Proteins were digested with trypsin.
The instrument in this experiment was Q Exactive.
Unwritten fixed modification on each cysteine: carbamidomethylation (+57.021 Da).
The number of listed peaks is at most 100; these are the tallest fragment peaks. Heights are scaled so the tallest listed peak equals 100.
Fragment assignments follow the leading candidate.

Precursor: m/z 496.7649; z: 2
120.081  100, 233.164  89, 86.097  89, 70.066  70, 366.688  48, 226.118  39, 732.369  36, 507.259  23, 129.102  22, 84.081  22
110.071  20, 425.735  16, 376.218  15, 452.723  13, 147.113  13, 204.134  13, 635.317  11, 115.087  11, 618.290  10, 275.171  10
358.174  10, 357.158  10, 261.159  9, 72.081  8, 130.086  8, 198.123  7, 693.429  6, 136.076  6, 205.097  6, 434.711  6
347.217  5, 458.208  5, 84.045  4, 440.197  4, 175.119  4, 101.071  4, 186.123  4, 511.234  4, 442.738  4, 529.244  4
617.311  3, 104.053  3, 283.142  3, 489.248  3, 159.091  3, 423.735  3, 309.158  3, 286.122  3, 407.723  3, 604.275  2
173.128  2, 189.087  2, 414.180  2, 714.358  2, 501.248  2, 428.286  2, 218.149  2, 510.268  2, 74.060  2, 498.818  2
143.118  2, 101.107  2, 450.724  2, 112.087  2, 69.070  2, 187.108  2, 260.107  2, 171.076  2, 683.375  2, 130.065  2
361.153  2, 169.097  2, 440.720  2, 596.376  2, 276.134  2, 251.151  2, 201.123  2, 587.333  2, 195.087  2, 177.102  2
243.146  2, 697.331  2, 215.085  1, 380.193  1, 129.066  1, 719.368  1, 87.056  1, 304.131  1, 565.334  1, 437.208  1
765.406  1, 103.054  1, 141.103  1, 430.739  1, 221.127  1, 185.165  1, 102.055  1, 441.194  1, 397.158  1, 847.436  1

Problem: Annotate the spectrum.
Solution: 147.11 (y1 +K), 204.13 (y2 +G), 275.17 (y3 +A), 376.22 (y4 +T), 507.26 (y5 +M), 635.32 (y6 +Q), 732.37 (y7 +P), 366.69 (y7++), 261.16 (b2 +FI), 617.31 (b5 +PQM), 129.10 (y1-H2O), 130.09 (y1-NH3), 186.12 (y2-H2O), 187.11 (y2-NH3), 489.25 (y5-H2O), 618.29 (y6-NH3), 309.16 (y6-H2O++), 714.36 (y7-H2O), 358.17 (y7-NH3++), 243.15 (b2-H2O), 233.16 (a2), 129.07 (int. AG), 198.12 (int. PQ-CO), 226.12 (int. PQ), 260.11 (int. QM), 286.12 (int. MTA-H2O), 304.13 (int. MTA), 357.16 (int. PQM), 361.15 (int. QMT), 458.21 (int. PQMT), 529.24 (int. PQMTA), 70.07 (imm. P), 74.06 (imm. T), 84.05 (imm. Q-NH3), 84.08 (imm. K-NH3), 86.10 (imm. L/I), 101.07 (imm. Q), 101.11 (imm. K), 104.05 (imm. M), 120.08 (imm. F)

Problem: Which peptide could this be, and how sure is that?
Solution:
#1 FIPQMTAGK 99%

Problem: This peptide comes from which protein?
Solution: Long-chain specific acyl-CoA dehydrogenase, mitochondrial (Acadl, P51174), residues 157 to 165.

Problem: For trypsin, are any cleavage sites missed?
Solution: The peptide contains none.

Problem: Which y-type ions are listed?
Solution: y1, y2, y3, y4, y5, y6 and y7.